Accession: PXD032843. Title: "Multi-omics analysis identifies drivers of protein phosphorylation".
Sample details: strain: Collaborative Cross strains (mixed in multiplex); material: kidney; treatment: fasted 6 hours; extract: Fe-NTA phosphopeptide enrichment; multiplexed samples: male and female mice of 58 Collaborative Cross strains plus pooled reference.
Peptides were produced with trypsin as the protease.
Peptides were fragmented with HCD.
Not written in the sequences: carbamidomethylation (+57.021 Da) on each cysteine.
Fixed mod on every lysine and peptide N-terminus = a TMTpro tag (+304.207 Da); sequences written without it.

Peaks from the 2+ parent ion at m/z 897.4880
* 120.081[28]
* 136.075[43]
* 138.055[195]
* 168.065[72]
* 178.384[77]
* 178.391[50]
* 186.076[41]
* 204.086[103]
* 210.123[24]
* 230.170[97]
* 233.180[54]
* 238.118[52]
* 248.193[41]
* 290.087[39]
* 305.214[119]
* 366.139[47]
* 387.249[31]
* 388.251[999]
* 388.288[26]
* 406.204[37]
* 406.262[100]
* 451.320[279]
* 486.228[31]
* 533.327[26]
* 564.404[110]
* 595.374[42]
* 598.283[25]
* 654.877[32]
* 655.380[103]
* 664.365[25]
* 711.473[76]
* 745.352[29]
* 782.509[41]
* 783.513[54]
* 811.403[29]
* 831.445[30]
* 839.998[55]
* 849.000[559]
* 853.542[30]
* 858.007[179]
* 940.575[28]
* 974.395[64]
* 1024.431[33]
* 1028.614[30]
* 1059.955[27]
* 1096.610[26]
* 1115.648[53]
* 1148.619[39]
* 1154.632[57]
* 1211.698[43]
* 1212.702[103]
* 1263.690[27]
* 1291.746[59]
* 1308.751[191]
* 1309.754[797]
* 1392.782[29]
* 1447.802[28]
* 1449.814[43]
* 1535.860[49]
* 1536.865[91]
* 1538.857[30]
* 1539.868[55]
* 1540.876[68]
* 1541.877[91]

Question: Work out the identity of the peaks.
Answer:
  120.081 imm(F)
  305.214 tag ion
  451.320 y1
  486.228 b1
  564.404 y2
  654.877 y10++
  711.473 y3
  782.509 y4
  853.542 y5
  940.575 y6
  1211.698 y9
  1308.751 y10

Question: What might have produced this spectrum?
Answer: T[+79.9663]PPSSSAAFLK
Posterior probability: 0.99